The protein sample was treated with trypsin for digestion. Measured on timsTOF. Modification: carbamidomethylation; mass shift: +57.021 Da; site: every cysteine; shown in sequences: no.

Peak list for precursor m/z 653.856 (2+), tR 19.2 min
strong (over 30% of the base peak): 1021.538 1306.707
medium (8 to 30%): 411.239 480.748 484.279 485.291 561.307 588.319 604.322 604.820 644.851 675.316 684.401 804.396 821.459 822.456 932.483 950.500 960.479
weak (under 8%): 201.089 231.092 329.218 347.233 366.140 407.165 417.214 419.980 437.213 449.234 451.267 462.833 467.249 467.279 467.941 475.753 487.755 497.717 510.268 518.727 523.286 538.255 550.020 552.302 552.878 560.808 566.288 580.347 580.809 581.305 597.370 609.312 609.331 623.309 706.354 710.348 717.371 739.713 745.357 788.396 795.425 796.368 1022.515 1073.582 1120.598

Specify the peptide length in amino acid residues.
It has 12 residues.

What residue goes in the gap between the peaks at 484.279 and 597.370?
The match is leucine or isoleucine (L/I): gap 113.091, residue mass 113.084.

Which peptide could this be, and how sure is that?
VSVAEHSLHLSK (secure)

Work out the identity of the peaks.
[(329.218, "y3-H2O"), (347.233, "y3"), (411.239, "y7²⁺"), (437.213, "int. VAEH"), (451.267, "int. SLHL"), (467.249, "y8-NH3²⁺"), (475.753, "y8²⁺"), (480.748, "b9²⁺"), (484.279, "y4"), (552.302, "y10-NH3²⁺"), (560.808, "y10²⁺"), (580.347, "y5-NH3"), (580.809, "b11²⁺"), (597.370, "y5"), (604.322, "y11²⁺"), (604.820, "y11²⁺ iso1"), (623.309, "b6"), (644.851, "precursor-H2O²⁺"), (684.401, "y6"), (710.348, "b7"), (821.459, "y7"), (932.483, "y8-H2O"), (950.500, "y8"), (960.479, "b9"), (1021.538, "y9"), (1073.582, "b10"), (1120.598, "y10"), (1306.707, "precursor")]

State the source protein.
Peroxiredoxin-4 (PRDX4, Q9BGI2), residues 70 to 81.

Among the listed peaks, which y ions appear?
y3, y4, y5, y6, y7, y8, y9, y10 and y11.

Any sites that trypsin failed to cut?
Missed cleavages: none.

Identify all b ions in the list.
b6, b7, b9, b10 and b11.